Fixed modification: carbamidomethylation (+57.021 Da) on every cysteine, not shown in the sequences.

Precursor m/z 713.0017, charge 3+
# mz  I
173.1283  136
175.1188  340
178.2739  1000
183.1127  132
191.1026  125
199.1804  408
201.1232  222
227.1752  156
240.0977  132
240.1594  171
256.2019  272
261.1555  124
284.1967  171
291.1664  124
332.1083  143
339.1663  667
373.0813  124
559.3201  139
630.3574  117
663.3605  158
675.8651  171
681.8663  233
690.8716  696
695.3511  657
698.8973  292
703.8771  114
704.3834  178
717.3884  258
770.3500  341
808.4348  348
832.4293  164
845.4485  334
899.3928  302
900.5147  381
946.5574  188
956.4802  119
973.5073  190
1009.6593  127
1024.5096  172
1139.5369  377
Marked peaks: 261.16 is y2, 770.35 is y6, 899.39 is y7, 695.35 is b5, 808.43 is b6, 1024.51 is b8, 1139.54 is b9, 332.11 is internal TDD
Ranking:
- RIYFDITDDVEMNTYNK - high
Elemental formula: C94H141N23O32S; Mass error: -0.0 ppm; Share of listed intensity explained: 23%; Bonds covered: 7 of 16; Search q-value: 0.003; Protein match: DDK kinase regulatory subunit DBF4 (DBF4, P32325); Organism: Saccharomyces cerevisiae; Neutral mass: 2135.983 Da; Cleavage: one end was not made by the enzyme

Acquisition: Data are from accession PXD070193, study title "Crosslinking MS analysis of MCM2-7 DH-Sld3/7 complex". Species sampled: Saccharomyces cerevisiae. Crosslinking mass spectrometry was used to check the 3D organisation of the phosphorylated MCM2-7 double hexamer bound to Sld3-Sld7, especially the flexible Sld3/7 regions, in support of cryo-EM models. A single BS3-crosslinked preparation was digested and fractionated by size exclusion chromatography, and each fraction was analysed by LC-MS/MS, with some fractions injected twice. Experimental condition: run type: fraction series; material: purified MCM2-7 double hexamer-Sld3/Sld7 protein complex; treatment: BS3 crosslinking; dose: 5 mM BS3; extract: tryptic peptides, size exclusion enriched crosslinked peptides; fraction: SEC fraction 10. The digesting enzyme was trypsin. The instrument was Orbitrap Fusion Lumos.